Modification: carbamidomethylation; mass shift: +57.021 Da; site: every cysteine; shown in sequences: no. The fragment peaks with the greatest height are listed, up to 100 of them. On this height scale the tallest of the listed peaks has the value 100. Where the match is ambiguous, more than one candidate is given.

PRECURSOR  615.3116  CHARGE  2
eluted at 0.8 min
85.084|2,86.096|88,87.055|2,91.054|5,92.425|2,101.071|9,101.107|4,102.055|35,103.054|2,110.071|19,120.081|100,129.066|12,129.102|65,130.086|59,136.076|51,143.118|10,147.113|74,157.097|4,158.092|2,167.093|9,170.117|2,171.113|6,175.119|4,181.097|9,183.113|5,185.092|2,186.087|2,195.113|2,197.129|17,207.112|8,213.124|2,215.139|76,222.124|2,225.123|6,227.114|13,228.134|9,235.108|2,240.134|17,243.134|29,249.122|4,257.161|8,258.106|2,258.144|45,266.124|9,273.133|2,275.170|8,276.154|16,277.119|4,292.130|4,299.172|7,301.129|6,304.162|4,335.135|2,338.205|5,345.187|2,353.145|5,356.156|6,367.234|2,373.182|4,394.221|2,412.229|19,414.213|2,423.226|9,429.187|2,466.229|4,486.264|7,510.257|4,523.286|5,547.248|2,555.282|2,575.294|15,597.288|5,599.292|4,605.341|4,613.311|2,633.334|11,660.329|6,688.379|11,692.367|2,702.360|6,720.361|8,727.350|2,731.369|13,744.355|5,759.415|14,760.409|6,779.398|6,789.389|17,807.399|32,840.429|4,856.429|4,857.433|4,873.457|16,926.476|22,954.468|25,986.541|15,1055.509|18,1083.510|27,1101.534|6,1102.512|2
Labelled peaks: y1+ = 147.11; y2+ = 276.15; y3+ = 423.23; y4+ = 510.26; y5+ = 597.29; y6+ = 744.36; y7+ = 857.43; b3+ = 373.18; b4+ = 486.26; b5+ = 633.33; b6+ = 720.36; b7+ = 807.40; b8+ = 954.47; b9+ = 1083.51; y1-H2O+ = 129.10; y1-NH3+ = 130.09; y2-H2O+ = 258.14; b2-NH3+ = 227.11; b3-NH3+ = 356.16; b6-H2O+ = 702.36; b7-H2O+ = 789.39; a3+ = 345.19; a5+ = 605.34; a6+ = 692.37; a7+ = 779.40; a8+ = 926.48; a9+ = 1055.51; int. FS-CO = 207.11; int. FS = 235.11; int. FE-CO = 249.12; int. FE = 277.12; Imm-L/I = 86.10; Imm-K = 101.11; Imm-E = 102.06; Imm-F = 120.08
Sequence: SREIFSSFEK 99%
Modified residues: none
Formula: C55H84N14O18
Precursor error: -0.1 ppm
Bonds covered: 7 of 9
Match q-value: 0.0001
Neutral mass: 1228.609 Da
Residues the ladder does not order: S1-E3
Likely interfering peptide: EILNALYHQK (2+, m/z 614.84): b2+ = 243.13; y2+ = 275.17; y3+ = 412.23; y4+ = 575.29; y5+ = 688.38; y6+ = 759.42; y7+ = 873.46; y8+ = 986.54

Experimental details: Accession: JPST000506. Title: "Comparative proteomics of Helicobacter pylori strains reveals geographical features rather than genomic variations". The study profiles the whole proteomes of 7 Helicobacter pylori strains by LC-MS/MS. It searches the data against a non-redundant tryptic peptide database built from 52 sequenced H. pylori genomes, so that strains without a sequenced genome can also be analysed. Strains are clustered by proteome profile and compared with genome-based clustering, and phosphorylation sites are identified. Experimental condition: organism: Helicobacter pylori. Proteolytic enzyme: trypsin.